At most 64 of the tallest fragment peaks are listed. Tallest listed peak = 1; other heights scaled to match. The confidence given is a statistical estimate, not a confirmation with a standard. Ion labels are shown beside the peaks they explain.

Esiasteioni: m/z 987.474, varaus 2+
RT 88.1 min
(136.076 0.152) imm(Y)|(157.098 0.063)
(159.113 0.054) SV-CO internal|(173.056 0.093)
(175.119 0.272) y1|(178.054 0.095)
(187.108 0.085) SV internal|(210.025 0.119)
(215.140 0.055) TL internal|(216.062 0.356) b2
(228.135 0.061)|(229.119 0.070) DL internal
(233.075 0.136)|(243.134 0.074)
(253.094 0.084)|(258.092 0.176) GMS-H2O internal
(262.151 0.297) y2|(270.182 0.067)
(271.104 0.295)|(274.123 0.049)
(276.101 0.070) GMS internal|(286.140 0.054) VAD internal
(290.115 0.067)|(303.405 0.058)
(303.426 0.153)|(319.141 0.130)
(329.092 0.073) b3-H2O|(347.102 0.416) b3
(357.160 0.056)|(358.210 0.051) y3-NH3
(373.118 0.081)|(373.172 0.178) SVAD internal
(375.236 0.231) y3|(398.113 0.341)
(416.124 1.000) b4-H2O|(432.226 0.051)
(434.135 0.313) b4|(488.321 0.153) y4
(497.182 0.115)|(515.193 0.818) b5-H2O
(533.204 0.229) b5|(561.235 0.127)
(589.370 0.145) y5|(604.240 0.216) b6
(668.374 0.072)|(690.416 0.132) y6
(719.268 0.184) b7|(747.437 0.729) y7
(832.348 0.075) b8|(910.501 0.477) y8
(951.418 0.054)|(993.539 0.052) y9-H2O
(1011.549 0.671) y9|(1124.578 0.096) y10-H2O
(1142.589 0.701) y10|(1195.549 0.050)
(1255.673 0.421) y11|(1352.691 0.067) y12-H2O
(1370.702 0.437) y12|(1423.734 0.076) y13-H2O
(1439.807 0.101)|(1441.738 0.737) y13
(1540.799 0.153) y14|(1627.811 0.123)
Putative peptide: [+43.0058]-DGMSVADLMTYGTTLLSR [0.90]
Chemical formula: C82H136N22O30S2
Calculated mass: 1972.9234 Da
Intensity explained: 79%
Organism: Candidatus Nitrospira

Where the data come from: The sample was sourced from Candidatus Nitrospira inopinata. Digest: trypsin. The instrument was Q Exactive HF, and the fragmentation method was HCD.